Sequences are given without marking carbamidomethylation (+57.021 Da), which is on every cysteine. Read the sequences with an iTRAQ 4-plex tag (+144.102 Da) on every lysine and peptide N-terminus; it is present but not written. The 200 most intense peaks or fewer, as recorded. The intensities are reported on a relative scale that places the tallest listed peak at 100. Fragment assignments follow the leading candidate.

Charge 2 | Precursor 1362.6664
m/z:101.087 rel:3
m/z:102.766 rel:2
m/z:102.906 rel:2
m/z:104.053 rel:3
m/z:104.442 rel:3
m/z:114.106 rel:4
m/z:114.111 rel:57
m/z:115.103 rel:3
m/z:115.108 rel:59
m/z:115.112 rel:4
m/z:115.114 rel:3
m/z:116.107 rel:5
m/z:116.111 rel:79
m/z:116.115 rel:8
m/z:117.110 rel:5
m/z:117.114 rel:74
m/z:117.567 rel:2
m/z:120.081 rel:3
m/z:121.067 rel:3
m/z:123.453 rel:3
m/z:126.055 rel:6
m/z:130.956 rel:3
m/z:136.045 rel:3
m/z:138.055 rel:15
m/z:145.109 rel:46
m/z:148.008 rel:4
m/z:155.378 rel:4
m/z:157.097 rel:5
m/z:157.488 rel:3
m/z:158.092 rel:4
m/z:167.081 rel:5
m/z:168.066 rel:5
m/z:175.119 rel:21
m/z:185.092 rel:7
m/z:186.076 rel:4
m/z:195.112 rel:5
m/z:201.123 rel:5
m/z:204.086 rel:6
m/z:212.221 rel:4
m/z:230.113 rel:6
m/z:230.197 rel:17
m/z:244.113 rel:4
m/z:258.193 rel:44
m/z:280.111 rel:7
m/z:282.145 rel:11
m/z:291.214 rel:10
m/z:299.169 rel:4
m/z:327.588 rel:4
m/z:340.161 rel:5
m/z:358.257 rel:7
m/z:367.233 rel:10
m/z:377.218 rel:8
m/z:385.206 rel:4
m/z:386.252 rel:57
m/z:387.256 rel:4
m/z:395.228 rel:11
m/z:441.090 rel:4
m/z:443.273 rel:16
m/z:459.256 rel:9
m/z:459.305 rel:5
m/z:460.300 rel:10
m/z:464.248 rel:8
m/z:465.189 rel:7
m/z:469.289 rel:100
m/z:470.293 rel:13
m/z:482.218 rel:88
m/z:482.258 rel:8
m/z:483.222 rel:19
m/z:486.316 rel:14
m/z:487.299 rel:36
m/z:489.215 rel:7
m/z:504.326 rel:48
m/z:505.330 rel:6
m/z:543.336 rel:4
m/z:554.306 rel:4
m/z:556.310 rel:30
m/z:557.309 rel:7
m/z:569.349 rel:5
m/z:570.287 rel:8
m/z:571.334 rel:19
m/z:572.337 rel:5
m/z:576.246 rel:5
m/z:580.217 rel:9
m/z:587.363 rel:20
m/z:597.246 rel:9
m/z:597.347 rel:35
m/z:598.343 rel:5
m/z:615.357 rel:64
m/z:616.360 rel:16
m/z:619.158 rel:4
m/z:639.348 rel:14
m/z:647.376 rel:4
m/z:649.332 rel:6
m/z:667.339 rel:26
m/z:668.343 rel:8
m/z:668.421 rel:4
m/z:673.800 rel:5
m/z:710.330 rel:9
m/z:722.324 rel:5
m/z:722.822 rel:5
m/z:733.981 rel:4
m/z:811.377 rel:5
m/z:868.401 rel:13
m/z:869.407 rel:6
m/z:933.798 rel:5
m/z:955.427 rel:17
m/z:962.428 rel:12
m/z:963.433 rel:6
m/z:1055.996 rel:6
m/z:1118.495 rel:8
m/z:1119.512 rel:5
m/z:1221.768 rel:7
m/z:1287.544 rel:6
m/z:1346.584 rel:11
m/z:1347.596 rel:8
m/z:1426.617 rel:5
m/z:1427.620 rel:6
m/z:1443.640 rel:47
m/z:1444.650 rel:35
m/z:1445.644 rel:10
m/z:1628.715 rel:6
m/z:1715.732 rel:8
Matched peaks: 469.289 = b3-H2O, 482.218 = y3, 116.111 = tag reporter, 117.114 = tag reporter, 615.357 = b4, 115.108 = tag reporter, 114.111 = tag reporter, 386.252 = b2, 1443.640 = y12, 145.109 = whole tag, 258.193 = b1, 487.299 = b3, 1444.650 = y12 iso1, 597.347 = b4-H2O, 175.119 = y1, 587.363 = a4, 483.222 = y3 iso1, 230.197 = a1, 955.427 = y8, 616.360 = b4 iso1, 868.401 = y7, 470.293 = b3-H2O iso1, 282.145 = int PPS, 1346.584 = y11, 395.228 = int PPSL, 1445.644 = y12 iso2, 597.246 = y4, 580.217 = y4-NH3, 710.330 = y5, 1118.495 = y9, 570.287 = int PSLSGQ, 482.258 = int PPSLS, 1347.596 = y11 iso1, 116.115 = tag reporter, 358.257 = a2, 465.189 = y3-NH3, 489.215 = int PPMY, 185.092 = int PS, 869.407 = y7 iso1, 1427.620 = y12-NH3 iso1, 1628.715 = y14, 230.113 = int QT, 1426.617 = y12-NH3, 195.112 = int PP, 576.246 = int PPMYS, 167.081 = int PS-H2O, 116.107 = tag reporter, 117.110 = tag reporter, 722.822 = y12++ iso1, 722.324 = y12++, 201.123 = int SL, 157.097 = int PS-CO, 811.377 = y6, 459.305 = a3, 673.800 = y11++, 1119.512 = y20++, 115.112 = tag reporter, 387.256 = b2 iso1, 385.206 = int PSLS, 114.106 = tag reporter, 158.092 = y1-NH3, 115.103 = tag reporter, 104.053 = imm. M, 120.081 = imm. F, 115.114 = tag reporter
Peptide matches: {"LQTQPPSLSGQPPMYSGTLDCFR": "high"}
Mods: only the fixed ones
Theoretical neutral mass: 2723.3169 Da
Error: +0.5 ppm
Share of listed intensity explained: 74%
Bonds covered: 15 of 22
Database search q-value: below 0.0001
Protein: Mitochondrial carnitine/acylcarnitine carrier protein (Slc25a20, Q9Z2Z6)
Measured neutral mass: 2723.318 Da
Residues whose order the peaks leave open: P5-S9, G10-Q11, P13-M14, C21-F22

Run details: Organism of origin: Mus musculus. Sample conditions: material: sperm; itraq mix: Cmtm4 knockout and wild type. The protein sample was treated with trypsin for digestion. Mass spectrometer used: Q Exactive.